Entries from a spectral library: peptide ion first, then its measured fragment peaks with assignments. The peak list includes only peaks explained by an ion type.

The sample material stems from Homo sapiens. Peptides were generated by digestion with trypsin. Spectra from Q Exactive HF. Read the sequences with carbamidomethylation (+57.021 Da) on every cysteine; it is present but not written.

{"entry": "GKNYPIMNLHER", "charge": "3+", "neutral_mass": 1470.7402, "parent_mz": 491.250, "masses": [104.053,110.072,136.076,175.119,186.124,441.220,505.268,668.341,799.387,1009.529], "heights": [16,94,100,66,33,28,20,52,91,35], "assignment": ["imm. M","imm. H","imm. Y","y1","b2","y3","y8++","y5","y6","y8"]}
Assignment confidence: probable, 90%

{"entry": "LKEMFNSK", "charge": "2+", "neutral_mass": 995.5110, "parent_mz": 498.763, "masses": [104.053,120.081,129.102,147.113,234.145,348.186,442.218,495.254,626.296,737.328,755.338,883.428], "heights": [12,9,100,4,7,8,7,7,11,4,21,3], "assignment": ["imm. M","imm. F","y1-H2O","y1","y2","y3","y7++","y4","y5","y6-H2O","y6","y7"]}
Assignment confidence: secure, 99%

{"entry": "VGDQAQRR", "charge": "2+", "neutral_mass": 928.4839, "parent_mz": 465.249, "masses": [112.087,129.102,157.097,175.119,244.093,272.124,314.193,321.179,329.691,387.207,415.718,442.253,456.738,459.278,513.293,530.310,641.348,755.377,756.372,813.400], "heights": [11,9,6,31,3,4,3,16,100,12,13,7,15,3,15,2,10,8,12,35], "assignment": ["imm. R-NH3","a2","b2","y1","internal DQ","b3","y2-NH3","y5-NH3++","y5++","y6++","y7++","y3-NH3","precursor-NH3++","y3","y4-NH3","y4","y5-NH3","b7","y6-NH3","y7-NH3"]}
Assignment confidence: secure, 99%

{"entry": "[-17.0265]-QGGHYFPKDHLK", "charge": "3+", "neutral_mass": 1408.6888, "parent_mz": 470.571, "masses": [110.072,120.081,129.102,130.086,136.076,147.113,167.093,195.087,223.156,226.154,251.149,253.093,260.197,335.146,363.141,366.178,369.218,397.255,478.239,494.274,498.210,512.279,526.204,566.746,575.756,591.325,640.375,645.279,673.272,737.428], "heights": [53,44,96,62,8,44,9,6,6,8,17,29,13,69,100,20,7,15,20,7,59,22,72,6,36,17,6,29,53,16], "assignment": ["imm. H","imm. F","y1-H2O","y1-NH3","imm. Y","y1","internal GH-CO","internal GH","internal HL-CO","internal PK","internal HL","internal DH","y2","a4","b4","internal DHL","y6++","y3","internal PKDH","y4-H2O","a5","y4","b5","b10-H2O++","b10++","internal PKDHL","y5","a6","b6","y6"]}
Assignment confidence: secure, 99%

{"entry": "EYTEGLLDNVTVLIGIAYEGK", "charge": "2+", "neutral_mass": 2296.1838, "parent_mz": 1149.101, "masses": [129.102,136.076,186.123,204.134,231.098,265.118,275.102,288.119,293.113,300.157,315.167,333.177,376.150,401.204,496.238,505.190,562.213,567.277,580.230,675.298,680.362,693.310,737.383,850.464,963.550,1062.624,1116.520,1163.668,1262.736,1376.776,1491.802,1604.890], "heights": [8,13,9,37,15,26,11,32,21,12,20,26,25,8,38,9,29,71,9,22,13,14,100,37,48,16,8,45,10,13,22,19], "assignment": ["y1-H2O","imm. Y","y2-H2O","y2","internal TE","a2","b2-H2O","internal TEG","b2","internal EGL","y3-H2O","y3","b3-H2O","internal TEGL","y4","b4-H2O","b5-H2O","y5","b5","b6-H2O","y6","b6","y7","y8","y9","y10","b10-H2O","y11","y12","y13","y14","y15"]}
Assignment confidence: secure, 99%